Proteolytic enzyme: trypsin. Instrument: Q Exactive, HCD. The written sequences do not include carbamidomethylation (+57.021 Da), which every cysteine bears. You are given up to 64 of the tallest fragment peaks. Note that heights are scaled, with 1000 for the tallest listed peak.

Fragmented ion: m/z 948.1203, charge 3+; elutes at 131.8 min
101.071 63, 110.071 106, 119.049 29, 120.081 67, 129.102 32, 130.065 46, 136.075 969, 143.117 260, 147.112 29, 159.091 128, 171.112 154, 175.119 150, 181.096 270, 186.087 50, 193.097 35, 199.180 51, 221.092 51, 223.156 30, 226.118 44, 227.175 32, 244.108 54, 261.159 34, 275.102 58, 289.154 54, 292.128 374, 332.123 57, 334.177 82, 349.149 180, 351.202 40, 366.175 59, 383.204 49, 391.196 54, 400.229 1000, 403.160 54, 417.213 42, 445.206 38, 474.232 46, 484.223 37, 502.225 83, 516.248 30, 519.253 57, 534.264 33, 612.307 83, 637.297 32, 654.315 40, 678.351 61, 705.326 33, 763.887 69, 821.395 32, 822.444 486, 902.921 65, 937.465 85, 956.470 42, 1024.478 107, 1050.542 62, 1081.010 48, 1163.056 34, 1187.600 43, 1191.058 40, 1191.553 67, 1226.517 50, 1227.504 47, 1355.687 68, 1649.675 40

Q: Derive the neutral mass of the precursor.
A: Applying (m/z − 1.00728) × 3 yields 2841.339 Da.

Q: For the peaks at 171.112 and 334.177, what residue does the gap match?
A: The step is 163.065; tyrosine (Y) has residue mass 163.063 and matches it.

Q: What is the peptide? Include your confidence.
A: AVYQGYLGWYDGNPAHLDPLPDPQR
How sure: 0.99
Other candidates: -

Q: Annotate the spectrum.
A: 101.071 [imm(Q)], 110.071 [imm(H)], 136.075 [imm(Y)], 143.117 [a2], 159.091 [imm(W)], 171.112 [b2], 175.119 [y1], 186.087 [int(QG)], 193.097 [int(GY-CO)], 221.092 [int(GY)], 226.118 [int(PQ)], 244.108 [int(GW)], 292.128 [int(YQ)], 334.177 [b3], 349.149 [int(YQG)], 366.175 [int(HLD)], 383.204 [y3-NH3], 391.196 [int(VYQ)], 400.229 [y3], 445.206 [b4-NH3], 502.225 [b5-NH3], 519.253 [b5], 534.264 [int(PAHLD)], 612.307 [y5], 678.351 [y12++], 763.887 [y14++], 821.395 [y15++], 822.444 [y7], 902.921 [y16++], 937.465 [y8], 1024.478 [y18++], 1050.542 [y9], 1081.010 [y19++], 1187.600 [y10], 1191.058 [y21++], 1191.553 [y21++ 13C], 1355.687 [y12]

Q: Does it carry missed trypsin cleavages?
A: There are none.